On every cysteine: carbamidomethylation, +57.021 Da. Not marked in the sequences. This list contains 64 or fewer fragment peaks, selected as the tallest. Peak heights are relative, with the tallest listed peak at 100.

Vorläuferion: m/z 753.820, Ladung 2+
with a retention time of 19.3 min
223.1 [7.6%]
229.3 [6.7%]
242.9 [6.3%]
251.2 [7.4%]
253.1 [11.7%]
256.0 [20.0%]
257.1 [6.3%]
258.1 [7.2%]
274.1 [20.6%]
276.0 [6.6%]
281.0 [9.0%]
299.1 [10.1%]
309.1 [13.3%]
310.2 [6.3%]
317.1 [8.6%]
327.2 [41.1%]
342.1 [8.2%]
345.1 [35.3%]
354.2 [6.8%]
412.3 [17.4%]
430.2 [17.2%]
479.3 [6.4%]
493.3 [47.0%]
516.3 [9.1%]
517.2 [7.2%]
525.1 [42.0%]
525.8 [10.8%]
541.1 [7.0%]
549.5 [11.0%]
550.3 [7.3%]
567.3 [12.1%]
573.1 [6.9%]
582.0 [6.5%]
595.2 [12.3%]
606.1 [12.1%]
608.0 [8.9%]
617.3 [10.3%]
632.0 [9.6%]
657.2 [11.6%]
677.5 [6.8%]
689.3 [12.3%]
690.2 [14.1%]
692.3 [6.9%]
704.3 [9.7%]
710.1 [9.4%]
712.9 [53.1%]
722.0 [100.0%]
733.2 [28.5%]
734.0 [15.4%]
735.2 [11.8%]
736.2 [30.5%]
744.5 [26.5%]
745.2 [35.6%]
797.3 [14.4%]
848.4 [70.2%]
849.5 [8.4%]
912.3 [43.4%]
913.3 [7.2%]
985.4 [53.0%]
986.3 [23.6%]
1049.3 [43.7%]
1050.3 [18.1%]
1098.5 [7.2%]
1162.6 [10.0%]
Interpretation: EGSAIHDTM(ox)NMER
Confidence in the match: moderate, 75%
Other possibilities: EGSAIHDTMNM(ox)ER [very low, 20%]
Too few site-determining ions to place the modification firmly.
Labelled peaks, assuming the first:
m/z 797.3: y6
m/z 912.3: y7
m/z 1049.3: y8
m/z 525.1: y8^2+
m/z 1162.6: y9
m/z 582.0: y9^2+
m/z 617.3: y10^2+
m/z 689.3: y12^2+
m/z 274.1: b3
m/z 345.1: b4
m/z 595.2: b6
m/z 256.0: b3-H2O
m/z 327.2: b4-H2O
m/z 692.3: b7-H2O
m/z 317.1: a4
m/z 430.2: a5
m/z 745.2: p-H2O^2+
m/z 913.3: y7 M+1
m/z 1050.3: y8 M+1

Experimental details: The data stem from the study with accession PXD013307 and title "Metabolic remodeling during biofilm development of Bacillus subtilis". The origin of the sample is Bacillus subtilis subsp. subtilis NCIB 3610 = ATCC 6051 = DSM 10. Cleavage enzyme: trypsin. Fragmentation type: HCD. MS2 resolution: low (0.5 m/z tolerance).